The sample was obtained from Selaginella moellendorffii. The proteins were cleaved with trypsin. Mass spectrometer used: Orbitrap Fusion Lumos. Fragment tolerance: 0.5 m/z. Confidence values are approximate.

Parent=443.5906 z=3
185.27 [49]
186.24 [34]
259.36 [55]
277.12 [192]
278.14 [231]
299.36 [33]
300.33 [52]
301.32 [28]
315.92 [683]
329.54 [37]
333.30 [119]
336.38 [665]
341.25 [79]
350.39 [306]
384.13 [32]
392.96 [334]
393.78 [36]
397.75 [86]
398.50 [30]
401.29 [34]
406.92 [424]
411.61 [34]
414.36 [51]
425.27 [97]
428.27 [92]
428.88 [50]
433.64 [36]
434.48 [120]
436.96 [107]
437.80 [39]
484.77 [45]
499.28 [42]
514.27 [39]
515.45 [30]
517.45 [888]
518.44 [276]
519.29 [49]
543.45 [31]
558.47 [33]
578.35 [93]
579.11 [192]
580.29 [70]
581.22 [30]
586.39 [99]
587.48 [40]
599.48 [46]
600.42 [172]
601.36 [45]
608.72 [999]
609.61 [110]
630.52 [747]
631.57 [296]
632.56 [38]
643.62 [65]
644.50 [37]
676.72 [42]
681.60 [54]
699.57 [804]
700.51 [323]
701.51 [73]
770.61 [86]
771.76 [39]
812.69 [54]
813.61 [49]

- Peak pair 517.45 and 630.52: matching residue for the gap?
  The spacing of 113.07 matches leucine or isoleucine (L/I), whose residue mass is 113.08.

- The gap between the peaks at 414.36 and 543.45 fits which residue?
  Measured gap 129.09 versus residue mass 129.04: a match to glutamate (E).

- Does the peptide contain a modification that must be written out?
  Negative.

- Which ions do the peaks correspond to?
  608.72 (y11²⁺); 517.45 (y4); 699.57 (b7); 630.52 (y5); 315.92 (y5²⁺); 406.92 (b8²⁺); 700.51 (b7 M+1); 350.39 (b7²⁺); 631.57 (y5 M+1); 518.44 (y4 M+1); 600.42 (b6); 333.30 (y2); 428.27 (y3-H2O); 397.75 (b8-H2O²⁺); 812.69 (b8); 414.36 (b4); 601.36 (b6 M+1); 299.36 (b3); 543.45 (b5)

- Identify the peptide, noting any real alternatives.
  1) IGKDEGVLALWK	near certain

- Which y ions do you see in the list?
  y2, y4, y5 and y11.

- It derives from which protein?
  Uncharacterized protein (SELMODRAFT_130994, D8T394), residues 157 to 168 (other genes whose proteins hold it: 1).